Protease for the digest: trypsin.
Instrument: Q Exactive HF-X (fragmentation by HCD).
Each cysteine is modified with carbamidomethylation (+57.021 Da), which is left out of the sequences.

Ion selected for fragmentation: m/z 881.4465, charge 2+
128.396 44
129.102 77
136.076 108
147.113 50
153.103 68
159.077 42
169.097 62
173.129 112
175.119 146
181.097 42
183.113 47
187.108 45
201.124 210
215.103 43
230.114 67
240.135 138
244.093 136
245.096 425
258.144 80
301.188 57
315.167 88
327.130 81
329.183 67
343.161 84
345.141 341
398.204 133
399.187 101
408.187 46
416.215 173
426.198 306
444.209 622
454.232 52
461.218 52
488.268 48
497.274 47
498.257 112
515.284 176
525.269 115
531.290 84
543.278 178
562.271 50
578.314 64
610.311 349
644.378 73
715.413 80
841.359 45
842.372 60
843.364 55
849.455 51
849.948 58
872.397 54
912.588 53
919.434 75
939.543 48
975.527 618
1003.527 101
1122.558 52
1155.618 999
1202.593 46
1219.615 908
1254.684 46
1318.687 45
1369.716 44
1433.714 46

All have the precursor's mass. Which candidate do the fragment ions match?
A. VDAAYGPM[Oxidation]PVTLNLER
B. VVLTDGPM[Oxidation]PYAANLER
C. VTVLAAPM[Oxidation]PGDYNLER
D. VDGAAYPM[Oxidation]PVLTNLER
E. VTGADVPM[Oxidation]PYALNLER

Option E.

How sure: 99%
Peaks accounted for: 1155.618 y10-CH4SO, 1219.615 y10, 444.209 b5, 975.527 y8, 245.096 int PM[Oxidation], 610.311 y10 2+, 345.141 int TGAD, 426.198 b5-H2O, 201.124 b2, 543.278 b6, 515.284 a6, 416.215 a5, 175.119 y1, 240.135 b3-H2O, 244.093 int GAD, 525.269 b6-H2O, 173.129 a2, 136.076 Imm-Y, 343.161 int GADV, 531.290 y4, 715.413 y6, 258.144 b3, 644.378 y5, 329.183 b4, 230.114 int TGA, 578.314 y10-CH4SO 2+, 301.188 a4, 1122.558 y9, 488.268 y8 2+, 183.113 b2-H2O, 1433.714 y12, 1254.684 y11-CH4SO, 1202.593 y10-NH3, 1318.687 y11, 187.108 int DV-CO, 1369.716 y12-CH4SO, 215.103 int DV, 159.077 int TG